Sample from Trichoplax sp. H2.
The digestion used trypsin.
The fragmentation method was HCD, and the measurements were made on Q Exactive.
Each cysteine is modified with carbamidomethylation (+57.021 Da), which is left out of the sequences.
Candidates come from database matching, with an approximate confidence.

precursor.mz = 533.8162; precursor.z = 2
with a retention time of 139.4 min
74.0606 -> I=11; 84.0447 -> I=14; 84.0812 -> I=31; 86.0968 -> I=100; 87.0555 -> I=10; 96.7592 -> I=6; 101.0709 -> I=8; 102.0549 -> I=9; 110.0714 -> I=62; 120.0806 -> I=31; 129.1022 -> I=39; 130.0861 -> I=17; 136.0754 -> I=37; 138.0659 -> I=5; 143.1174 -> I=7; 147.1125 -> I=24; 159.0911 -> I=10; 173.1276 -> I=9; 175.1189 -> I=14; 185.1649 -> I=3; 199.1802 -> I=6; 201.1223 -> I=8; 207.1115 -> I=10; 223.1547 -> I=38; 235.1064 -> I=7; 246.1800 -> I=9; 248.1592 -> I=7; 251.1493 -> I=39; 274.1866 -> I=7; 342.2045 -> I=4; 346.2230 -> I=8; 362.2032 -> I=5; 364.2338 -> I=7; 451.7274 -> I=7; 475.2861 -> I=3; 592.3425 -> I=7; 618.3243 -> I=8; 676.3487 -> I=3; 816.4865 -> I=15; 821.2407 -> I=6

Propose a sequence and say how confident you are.
HLLIDLNTK
Confidence: almost certain

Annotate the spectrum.
74.0606 is imm. T, 84.0812 is imm. K-NH3, 86.0968 is imm. L/I, 87.0555 is imm. N, 110.0714 is imm. H, 129.1022 is y1-H2O, 130.0861 is y1-NH3, 147.1125 is y1, 223.1547 is a2, 248.1592 is y2, 251.1493 is b2, 342.2045 is internal LID, 346.2230 is b3-H2O, 362.2032 is y3, 364.2338 is b3, 475.2861 is y4, 592.3425 is b5, 816.4865 is y7

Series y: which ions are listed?
y1, y2, y3, y4 and y7.

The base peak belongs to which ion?
The peak at m/z 86.0968 comes from imm. L/I, that is, the immonium ion of leucine or isoleucine.

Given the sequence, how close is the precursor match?
The mass error is -0.4 ppm, as the calculated m/z is 533.8164.